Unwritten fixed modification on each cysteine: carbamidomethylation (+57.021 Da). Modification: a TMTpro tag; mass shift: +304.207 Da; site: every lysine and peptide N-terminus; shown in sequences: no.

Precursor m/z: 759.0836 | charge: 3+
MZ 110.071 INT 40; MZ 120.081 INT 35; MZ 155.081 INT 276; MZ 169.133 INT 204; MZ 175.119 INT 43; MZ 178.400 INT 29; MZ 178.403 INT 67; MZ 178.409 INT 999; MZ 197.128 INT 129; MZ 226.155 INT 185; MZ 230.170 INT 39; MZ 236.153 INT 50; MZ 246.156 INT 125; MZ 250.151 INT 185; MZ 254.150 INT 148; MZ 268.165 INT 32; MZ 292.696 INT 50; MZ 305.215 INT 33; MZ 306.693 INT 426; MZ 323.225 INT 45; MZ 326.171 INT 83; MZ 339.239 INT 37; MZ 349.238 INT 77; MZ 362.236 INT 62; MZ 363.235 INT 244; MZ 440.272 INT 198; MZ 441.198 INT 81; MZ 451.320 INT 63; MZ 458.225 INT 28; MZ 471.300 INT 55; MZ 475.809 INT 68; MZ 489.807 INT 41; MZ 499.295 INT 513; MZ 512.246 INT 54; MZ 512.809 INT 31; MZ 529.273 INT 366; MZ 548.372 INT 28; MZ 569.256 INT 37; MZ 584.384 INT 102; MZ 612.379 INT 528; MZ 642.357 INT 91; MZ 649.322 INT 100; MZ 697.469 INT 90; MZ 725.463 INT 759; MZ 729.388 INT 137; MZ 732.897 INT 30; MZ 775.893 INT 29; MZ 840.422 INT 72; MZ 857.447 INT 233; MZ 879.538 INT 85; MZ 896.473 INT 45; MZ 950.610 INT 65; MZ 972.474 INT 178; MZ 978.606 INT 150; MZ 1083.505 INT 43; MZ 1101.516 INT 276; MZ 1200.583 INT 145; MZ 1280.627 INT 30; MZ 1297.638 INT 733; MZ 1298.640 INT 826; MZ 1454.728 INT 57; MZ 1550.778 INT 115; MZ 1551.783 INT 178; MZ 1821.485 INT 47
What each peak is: Imm-H at 110.071, int. PG at 155.081, int. VP-28 at 169.133, y1 at 175.119, int. VP at 197.128, y2 at 246.156, b2(2+) at 250.151, int. PGV at 254.150, int. LPG at 268.165, whole tag at 305.215, b3(2+) at 306.693, int. PVE at 326.171, b1 at 362.236, b4(2+) at 363.235, b6(2+) at 440.272, int. PVED at 441.198, a2 at 471.300, b7(2+) at 489.807, b2 at 499.295, y5-17 at 512.246, y5 at 529.273, int. PVEDQ at 569.256, a3 at 584.384, b3 at 612.379, y6 at 642.357, y12(2+) at 649.322, a4 at 697.469, b4 at 725.463, y7 at 729.388, y15(2+) at 775.893, y8-17 at 840.422, y8 at 857.447, b6 at 879.538, a7 at 950.610, y9 at 972.474, b7 at 978.606, y10-18 at 1083.505, y10 at 1101.516, y11 at 1200.583, y12 at 1297.638, y12 M+1 at 1298.640, y15 at 1550.778, y15 M+1 at 1551.783
Assignment: GHLLPGVPVEDQSLPGEAR, very high
Calculated monoisotopic mass: 2274.2293 Da
Precursor error: -0.1 ppm
Intensity explained: 80%
Bond coverage: 15 of 18
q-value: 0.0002
Measured neutral mass: 2274.229 Da
Order taken from the database: P5-G6, P15-E17

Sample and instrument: The analysed material came from Homo sapiens. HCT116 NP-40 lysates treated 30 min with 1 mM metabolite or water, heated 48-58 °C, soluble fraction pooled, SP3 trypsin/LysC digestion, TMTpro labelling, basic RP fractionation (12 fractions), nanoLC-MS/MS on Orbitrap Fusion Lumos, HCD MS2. Digested with trypsin. MS/MS on Orbitrap Fusion Lumos, fragmentation by HCD.